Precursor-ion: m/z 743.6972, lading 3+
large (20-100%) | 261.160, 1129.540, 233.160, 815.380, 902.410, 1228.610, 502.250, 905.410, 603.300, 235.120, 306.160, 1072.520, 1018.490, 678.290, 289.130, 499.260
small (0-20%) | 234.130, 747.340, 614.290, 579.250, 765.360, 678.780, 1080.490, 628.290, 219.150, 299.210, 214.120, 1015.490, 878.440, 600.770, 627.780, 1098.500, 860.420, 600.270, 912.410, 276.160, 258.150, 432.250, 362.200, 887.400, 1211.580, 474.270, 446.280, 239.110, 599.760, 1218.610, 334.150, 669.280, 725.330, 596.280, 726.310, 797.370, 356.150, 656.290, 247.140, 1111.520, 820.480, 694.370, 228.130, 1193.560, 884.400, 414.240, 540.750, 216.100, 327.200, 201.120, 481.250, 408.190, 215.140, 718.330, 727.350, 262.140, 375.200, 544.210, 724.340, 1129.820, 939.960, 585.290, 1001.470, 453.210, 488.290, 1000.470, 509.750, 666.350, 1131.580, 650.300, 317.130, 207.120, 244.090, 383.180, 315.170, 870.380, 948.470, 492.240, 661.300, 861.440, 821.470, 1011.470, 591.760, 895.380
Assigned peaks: 261.160 [y(2)], 306.160 [a(2)], 334.150 [b(2)], 362.200 [y(3)], 453.210 [y(7)++], 481.250 [y(4)-H2O], 499.260 [y(4)], 509.750 [y(8)++], 540.750 [b(9)-H2O++], 579.250 [int. PHTEN], 596.280 [y(5)-H2O], 614.290 [y(5)], 724.340 [y(6)-H2O], 725.330 [y(6)-NH3], 884.400 [a(7)], 887.400 [y(7)-H2O], 895.380 [b(7)-NH3], 905.410 [y(7)], 912.410 [b(7)], 939.960 [y(16)-NH3++], 948.470 [y(16)++], 1000.470 [y(8)-H2O], 1001.470 [y(8)-NH3], 1011.470 [b(8)], 1018.490 [y(8)], 1080.490 [b(9)-H2O], 1098.500 [b(9)], 1131.580 [y(9)], 1193.560 [b(10)-H2O], 1211.580 [b(10)], 1218.610 [y(10)]
Candidates, best first:
1) WFPHTENVSIIYQDHTNK	confident
PTMs: none
Molecular formula: C102H145N27O30
Explained intensity: 28%
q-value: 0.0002
From protein: L-gulonolactone oxidase (Gulo, P10867)
Protein positions: 220-237
Measured neutral mass: 2228.070 Da
Order taken from the database: W1-F2, P3-N7, Y12-Q13, N17-K18

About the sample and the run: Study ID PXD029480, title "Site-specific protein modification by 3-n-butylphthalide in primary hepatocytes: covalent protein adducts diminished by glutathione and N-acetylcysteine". The sample analysed here came from Rattus norvegicus. The study compares the hepatotoxicity of 3-n-butylphthalide and its major metabolites in primary human and rat hepatocytes, and maps covalent protein adducts formed by the reactive metabolite 3-OH-NBP. It also tests whether glutathione or N-acetylcysteine reduces these adducts. The single deposited run appears to be a control sample from rat hepatocytes. Proteins were subjected to digestion with trypsin. Tandem mass spectra were obtained on Q Exactive HF-X.